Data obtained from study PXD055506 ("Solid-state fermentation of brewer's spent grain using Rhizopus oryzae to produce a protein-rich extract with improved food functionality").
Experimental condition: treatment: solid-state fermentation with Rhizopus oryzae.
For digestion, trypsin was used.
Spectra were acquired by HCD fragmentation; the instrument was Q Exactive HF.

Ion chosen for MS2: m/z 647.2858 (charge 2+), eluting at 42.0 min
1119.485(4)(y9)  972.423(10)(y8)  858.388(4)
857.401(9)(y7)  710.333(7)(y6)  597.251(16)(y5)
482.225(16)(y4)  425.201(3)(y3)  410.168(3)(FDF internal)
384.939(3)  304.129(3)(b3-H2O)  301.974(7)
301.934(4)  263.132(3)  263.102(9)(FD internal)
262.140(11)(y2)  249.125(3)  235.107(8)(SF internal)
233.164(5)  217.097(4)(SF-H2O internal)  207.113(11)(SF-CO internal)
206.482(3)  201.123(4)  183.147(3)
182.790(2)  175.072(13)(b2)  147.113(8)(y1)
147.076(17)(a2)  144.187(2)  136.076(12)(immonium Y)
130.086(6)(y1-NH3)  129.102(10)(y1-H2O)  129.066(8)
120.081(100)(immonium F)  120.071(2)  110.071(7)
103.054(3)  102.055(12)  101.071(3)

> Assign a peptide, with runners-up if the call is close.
{"SSFDFIDGYDK": "99%"}

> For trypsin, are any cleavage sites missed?
None present.